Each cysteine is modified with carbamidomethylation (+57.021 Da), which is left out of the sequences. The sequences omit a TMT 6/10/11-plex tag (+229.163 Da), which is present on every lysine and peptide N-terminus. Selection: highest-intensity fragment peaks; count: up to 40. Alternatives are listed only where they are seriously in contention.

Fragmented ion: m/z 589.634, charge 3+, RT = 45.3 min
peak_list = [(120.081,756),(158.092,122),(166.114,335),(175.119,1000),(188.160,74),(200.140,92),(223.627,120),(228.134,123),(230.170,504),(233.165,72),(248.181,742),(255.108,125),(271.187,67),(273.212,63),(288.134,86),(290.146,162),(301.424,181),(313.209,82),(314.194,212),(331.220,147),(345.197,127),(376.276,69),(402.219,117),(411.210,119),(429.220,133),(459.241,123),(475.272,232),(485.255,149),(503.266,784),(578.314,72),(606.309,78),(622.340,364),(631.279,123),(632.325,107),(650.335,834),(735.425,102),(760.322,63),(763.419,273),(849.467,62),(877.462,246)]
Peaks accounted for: imm F 120.08; y1-NH3 158.09; y2^2+ 166.11; y1 175.12; int. LN-CO 200.14; y3^2+ 223.63; int. LN 228.13; tag ion 230.17; y2-H2O 313.21; y2-NH3 314.19; y2 331.22; b1 345.20; b2 402.22; y3-NH3 429.22; a3 475.27; b3-H2O 485.26; b3 503.27; a4 622.34; y5-NH3 631.28; b4-H2O 632.33; b4 650.34; a5 735.43; y6-NH3 760.32; b5 763.42; a6 849.47; b6 877.46
Candidate: DGTFLNLESDDRR (0.99)
Formula: C71[13C]4H120N21[15N]O27 | Calculated monoisotopic mass: 1765.8798 Da | Explained intensity: 78% | Cleavages seen: 9 of 12 | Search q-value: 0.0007 | Source protein: Neogenin (Neo1, P97798) | Organism: Mus musculus | Residues the ladder does not order: L7-D10

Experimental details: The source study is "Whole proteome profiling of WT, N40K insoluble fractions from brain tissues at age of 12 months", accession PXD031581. The sample was prepared from Mus musculus. Conditions of this sample: run type: fraction series; material: hippocampus; time: 12 months of age; extract: RIPA-insoluble fraction (8 M urea, 2% SDS); tmt mix: wild type and N40K transgenic; fraction: 35. The digesting enzyme was trypsin. The mass spectrometer used was Q Exactive HF, with HCD as the fragmentation method.